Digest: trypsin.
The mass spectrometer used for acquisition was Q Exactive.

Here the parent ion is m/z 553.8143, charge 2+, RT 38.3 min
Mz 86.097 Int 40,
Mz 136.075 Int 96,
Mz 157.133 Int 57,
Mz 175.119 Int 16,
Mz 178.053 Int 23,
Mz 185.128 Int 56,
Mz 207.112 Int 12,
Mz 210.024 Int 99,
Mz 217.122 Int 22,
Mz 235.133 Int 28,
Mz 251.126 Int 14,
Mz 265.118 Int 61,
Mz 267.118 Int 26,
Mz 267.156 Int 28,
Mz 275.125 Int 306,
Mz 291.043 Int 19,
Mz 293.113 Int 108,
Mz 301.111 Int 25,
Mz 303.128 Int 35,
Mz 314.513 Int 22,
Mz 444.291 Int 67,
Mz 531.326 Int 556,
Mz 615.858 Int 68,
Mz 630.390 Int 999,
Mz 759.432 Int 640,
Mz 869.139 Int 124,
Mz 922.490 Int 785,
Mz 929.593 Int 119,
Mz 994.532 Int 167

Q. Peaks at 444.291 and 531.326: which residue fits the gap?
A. A residue mass of 87.032, that of serine (S), matches the observed gap of 87.035.

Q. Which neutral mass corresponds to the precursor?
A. Evaluating 2 × (m/z − 1.00728) gives 1105.614 Da.

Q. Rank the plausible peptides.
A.
  LAYEVSAVVR [very strong, 99%]

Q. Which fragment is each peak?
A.
86.097	Imm-L/I
136.075	Imm-Y
157.133	a2
175.119	y1
185.128	b2
265.118	internal YE-CO
293.113	internal YE
444.291	y4
531.326	y5
630.390	y6
759.432	y7
922.490	y8

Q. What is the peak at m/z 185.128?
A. Ion: b2. m/z: 185.128. Corresponds to the first 2 residues (LA), charge 1+.

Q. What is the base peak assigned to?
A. The peak at m/z 630.390 is the ion y6, which here means the last 6 residues (VSAVVR), charge 1+.

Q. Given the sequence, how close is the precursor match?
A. The mass error is +0.8 ppm, as the calculated m/z is 553.8139.